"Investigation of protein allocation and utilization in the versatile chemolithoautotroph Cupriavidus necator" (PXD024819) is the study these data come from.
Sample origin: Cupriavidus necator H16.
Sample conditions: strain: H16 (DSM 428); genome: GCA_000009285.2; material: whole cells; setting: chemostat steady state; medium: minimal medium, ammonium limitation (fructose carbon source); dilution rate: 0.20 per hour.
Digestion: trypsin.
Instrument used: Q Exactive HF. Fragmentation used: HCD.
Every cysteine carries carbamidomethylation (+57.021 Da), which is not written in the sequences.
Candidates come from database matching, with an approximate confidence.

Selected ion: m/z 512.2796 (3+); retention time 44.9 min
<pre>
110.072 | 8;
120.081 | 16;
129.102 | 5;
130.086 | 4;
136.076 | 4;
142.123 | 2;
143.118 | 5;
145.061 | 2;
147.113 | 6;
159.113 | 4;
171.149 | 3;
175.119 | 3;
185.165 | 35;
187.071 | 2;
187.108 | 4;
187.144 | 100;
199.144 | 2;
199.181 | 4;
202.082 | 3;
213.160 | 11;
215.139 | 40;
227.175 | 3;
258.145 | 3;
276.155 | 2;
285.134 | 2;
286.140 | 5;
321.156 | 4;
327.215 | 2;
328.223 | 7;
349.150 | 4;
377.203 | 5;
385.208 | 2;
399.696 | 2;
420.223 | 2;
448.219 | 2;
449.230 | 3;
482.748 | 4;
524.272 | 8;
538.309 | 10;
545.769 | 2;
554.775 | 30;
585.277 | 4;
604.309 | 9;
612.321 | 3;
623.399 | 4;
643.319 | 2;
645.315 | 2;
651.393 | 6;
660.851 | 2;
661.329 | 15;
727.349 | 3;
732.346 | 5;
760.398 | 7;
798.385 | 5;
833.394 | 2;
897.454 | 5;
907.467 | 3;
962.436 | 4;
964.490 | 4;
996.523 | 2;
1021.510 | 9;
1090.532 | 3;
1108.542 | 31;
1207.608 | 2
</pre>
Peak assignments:
| m/z | ion |
|---|---|
| 187.144 | a2 |
| 215.139 | b2 |
| 185.165 | internal-LV-CO |
| 1108.542 | y10 |
| 554.775 | y10²⁺ |
| 120.081 | F immonium |
| 661.329 | y5 |
| 213.160 | internal-LV |
| 1021.510 | y9 |
| 604.309 | y11²⁺ |
| 524.272 | y4 |
| 110.072 | H immonium |
| 760.398 | y6 |
| 328.223 | b3 |
| 147.113 | y1 |
| 377.203 | y3 |
| 129.102 | y1-H2O |
| 159.113 | internal-VS-CO |
| 482.748 | y8²⁺ |
| 130.086 | y1-NH3 |
| 187.108 | internal-VS |
| 199.181 | internal-LL-CO |
| 964.490 | y8 |
| 349.150 | internal-SGGF |
| 258.145 | y2-H2O |
| 907.467 | y7 |
| 202.082 | internal-SGG |
| 1090.532 | y10-H2O |
| 227.175 | internal-LL |
| 660.851 | y12²⁺ |
| 276.155 | y2 |
| 145.061 | internal-SG |
| 643.319 | y5-H2O |
| 285.134 | internal-HF |
| 1207.608 | y11 |
| 545.769 | y10-H2O²⁺ |
Candidate sequences:
1. TLLVSGGFVHFTEK (prob. 0.99)
Molecular formula: C72H111N17O20 | Precursor error: -1.4 ppm | Intensity explained: 81% | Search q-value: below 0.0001 | From protein: Phosphoserine phosphatase (serB1, Q0KBN4) | Position in protein: 167-180 | Neutral mass: 1533.817 Da | Order taken from the database: T1-L2